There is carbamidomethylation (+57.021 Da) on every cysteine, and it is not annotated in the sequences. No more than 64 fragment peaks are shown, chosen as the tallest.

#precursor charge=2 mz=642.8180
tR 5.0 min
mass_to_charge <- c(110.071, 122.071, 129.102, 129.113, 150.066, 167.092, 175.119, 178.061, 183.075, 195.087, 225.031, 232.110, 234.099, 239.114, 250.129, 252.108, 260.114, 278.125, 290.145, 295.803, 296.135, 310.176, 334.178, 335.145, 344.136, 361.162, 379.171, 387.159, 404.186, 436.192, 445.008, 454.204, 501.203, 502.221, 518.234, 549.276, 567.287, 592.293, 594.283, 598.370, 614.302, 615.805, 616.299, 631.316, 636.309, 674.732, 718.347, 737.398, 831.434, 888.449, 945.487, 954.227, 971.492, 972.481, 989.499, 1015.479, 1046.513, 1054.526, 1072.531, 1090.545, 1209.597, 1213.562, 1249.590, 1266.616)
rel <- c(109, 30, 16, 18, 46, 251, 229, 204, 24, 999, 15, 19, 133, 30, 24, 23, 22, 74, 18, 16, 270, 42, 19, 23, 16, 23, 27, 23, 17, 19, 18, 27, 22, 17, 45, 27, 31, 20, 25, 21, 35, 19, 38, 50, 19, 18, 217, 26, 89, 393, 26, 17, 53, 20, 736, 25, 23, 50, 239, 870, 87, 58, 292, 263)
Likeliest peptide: GHTTGLSLNNDR (99%)
Modified residues: none; Calculated mass: 1283.6218 Da; Precursor mass error: -0.3 ppm; Matched intensity: 75%; Bonds covered: 11 of 11; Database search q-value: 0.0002; Order taken from the database: none
Assigned peaks:
| m/z | ion |
|---|---|
| 175.12 | y1 |
| 290.15 | y2 |
| 404.19 | y3 |
| 518.23 | y4 |
| 631.32 | y5 |
| 718.35 | y6 |
| 831.43 | y7 |
| 888.45 | y8 |
| 989.50 | y9 |
| 1090.55 | y10 |
| 614.30 | y11^2+ |
| 195.09 | b2 |
| 296.14 | b3 |
| 454.20 | b5 |
| 567.29 | b6 |
| 387.16 | y3-NH3 |
| 501.20 | y4-NH3 |
| 971.49 | y9-H2O |
| 972.48 | y9-NH3 |
| 1072.53 | y10-H2O |
| 1209.60 | y11-H2O |
| 278.13 | b3-H2O |
| 379.17 | b4-H2O |
| 436.19 | b5-H2O |
| 549.28 | b6-H2O |
| 636.31 | b7-H2O |
| 167.09 | a2 |
| 239.11 | int HT |
| 110.07 | immonium H |
| 129.11 | immonium R |

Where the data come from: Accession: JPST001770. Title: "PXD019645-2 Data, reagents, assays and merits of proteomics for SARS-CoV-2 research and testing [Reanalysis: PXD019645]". The peptides result from digestion with trypsin. Acquisition was done on Orbitrap Fusion Lumos.